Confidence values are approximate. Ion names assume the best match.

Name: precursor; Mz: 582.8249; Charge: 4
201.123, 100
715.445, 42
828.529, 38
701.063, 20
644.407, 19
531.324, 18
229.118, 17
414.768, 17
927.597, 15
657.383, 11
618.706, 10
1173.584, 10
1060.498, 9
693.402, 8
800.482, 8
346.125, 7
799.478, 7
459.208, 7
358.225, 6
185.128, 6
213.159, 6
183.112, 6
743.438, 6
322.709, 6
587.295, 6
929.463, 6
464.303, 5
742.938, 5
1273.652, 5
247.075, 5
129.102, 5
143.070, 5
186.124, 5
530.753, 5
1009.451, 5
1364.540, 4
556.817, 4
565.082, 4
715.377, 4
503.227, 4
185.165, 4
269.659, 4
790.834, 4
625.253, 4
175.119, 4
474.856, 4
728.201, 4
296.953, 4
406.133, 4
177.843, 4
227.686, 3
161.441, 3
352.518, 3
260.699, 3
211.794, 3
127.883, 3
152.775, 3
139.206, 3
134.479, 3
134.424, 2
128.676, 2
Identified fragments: y1 at 175.119, internal IA at 185.128, internal LV-28 at 185.165, internal GK at 186.124, a2 at 201.123, internal LV at 213.159, b2 at 229.118, internal MD at 247.075, y5(2+) at 322.709, internal TDE at 346.125, y6(2+) at 358.225, y7(2+) at 414.768, internal TDEL at 459.208, y8(2+) at 464.303, y4 at 531.324, y17(3+) at 618.706, y5 at 644.407, y12(2+) at 693.402, y6 at 715.445, y13(2+) at 742.938, y13(2+) 13C at 743.438, y14(2+) at 799.478, y7 at 828.529, y8 at 927.597
Peptide: DIMDAGKLVTDELVIALVKER 0.99
Modified residues: none | Precursor mass error: -2.8 ppm | Backbone bonds with an ion: 11 of 20 | Organism: Escherichia coli

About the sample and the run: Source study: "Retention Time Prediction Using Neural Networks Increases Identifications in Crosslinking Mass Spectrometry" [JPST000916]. The biological source of the sample is Escherichia coli. Sample details: material: Fanconi anaemia monoubiquitin ligase complex; extract: SCX fractionation; fraction: SCX 25 to 28. Digestion protease: trypsin. The instrument in this experiment was Q Exactive.